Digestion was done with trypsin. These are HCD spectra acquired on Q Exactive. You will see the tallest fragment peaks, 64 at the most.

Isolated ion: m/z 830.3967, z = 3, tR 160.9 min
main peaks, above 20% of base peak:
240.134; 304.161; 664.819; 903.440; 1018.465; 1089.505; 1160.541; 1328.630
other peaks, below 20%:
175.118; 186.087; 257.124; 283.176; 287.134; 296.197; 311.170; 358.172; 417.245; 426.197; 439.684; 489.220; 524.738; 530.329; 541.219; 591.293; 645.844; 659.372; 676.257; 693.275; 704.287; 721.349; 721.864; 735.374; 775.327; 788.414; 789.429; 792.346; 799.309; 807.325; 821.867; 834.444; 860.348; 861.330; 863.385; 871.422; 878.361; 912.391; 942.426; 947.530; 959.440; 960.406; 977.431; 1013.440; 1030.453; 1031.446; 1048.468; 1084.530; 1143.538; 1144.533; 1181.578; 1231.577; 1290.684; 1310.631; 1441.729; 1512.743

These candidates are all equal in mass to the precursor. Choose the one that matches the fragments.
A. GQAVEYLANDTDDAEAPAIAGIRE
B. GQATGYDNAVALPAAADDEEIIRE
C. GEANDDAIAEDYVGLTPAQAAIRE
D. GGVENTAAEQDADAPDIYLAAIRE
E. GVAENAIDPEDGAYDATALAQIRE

B, i.e. GQATGYDNAVALPAAADDEEIIRE. Matches (b and y ions) = 4 for A, 20 for B, 2 for C, 2 for D and 2 for E.

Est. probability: 99%
Ion assignments: 186.087 (b2), 240.134 (internal-PAA), 257.124 (b3), 287.134 (y2-NH3), 304.161 (y2), 311.170 (internal-PAAA), 358.172 (b4), 417.245 (y3), 426.197 (internal-PAAAD), 530.329 (y4), 659.372 (y5), 664.819 (y12(2+)), 676.257 (b7-NH3), 788.414 (y6), 807.325 (b8), 860.348 (b9-H2O), 861.330 (b9-NH3), 878.361 (b9), 903.440 (y7), 960.406 (b10-NH3), 977.431 (b10), 1018.465 (y8), 1030.453 (b11-H2O), 1031.446 (b11-NH3), 1048.468 (b11), 1089.505 (y9), 1143.538 (b12-H2O), 1144.533 (b12-NH3), 1160.541 (y10), 1231.577 (y11), 1310.631 (y12-H2O), 1328.630 (y12), 1512.743 (y14)